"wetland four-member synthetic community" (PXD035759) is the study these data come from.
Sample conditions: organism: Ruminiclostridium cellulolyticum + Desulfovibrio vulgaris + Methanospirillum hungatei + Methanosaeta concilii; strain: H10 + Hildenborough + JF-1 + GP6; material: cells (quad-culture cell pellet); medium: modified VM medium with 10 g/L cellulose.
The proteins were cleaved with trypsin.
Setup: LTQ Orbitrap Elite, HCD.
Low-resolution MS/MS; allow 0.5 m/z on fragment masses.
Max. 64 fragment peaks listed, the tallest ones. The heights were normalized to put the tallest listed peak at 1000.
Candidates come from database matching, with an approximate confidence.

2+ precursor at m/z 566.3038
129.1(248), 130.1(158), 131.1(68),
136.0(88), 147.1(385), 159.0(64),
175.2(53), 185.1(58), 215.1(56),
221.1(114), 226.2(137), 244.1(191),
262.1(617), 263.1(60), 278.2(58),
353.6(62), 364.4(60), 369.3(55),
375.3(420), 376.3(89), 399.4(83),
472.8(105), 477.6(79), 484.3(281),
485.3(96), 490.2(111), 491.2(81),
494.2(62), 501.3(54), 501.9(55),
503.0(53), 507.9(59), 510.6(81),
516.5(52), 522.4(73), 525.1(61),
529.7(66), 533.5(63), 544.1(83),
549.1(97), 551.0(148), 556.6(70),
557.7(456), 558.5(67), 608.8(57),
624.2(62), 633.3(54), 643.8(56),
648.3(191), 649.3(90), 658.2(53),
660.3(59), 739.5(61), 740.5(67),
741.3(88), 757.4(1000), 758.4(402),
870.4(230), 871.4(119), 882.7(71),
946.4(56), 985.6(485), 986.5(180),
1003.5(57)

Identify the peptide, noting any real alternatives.
RIVDASDIDK, 0.99

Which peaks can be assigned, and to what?
* 129.1 = a1 or y1-H2O
* 147.1 = y1
* 244.1 = y2-H2O
* 262.1 = y2
* 369.3 = b3
* 375.3 = y3
* 376.3 = y3+i
* 484.3 = b4
* 485.3 = b4+i
* 490.2 = y4
* 648.3 = y6
* 649.3 = y6+i
* 739.5 = b7-H2O
* 757.4 = b7
* 758.4 = b7+i
* 870.4 = b8
* 871.4 = b8+i
* 985.6 = b9
* 986.5 = b9+i

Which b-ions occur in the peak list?
b3, b4, b7, b8 and b9.

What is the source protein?
Ribosomal RNA small subunit methyltransferase A (rsmA, B8I4K5, Ruminiclostridium cellulolyticum), residues 34 to 43.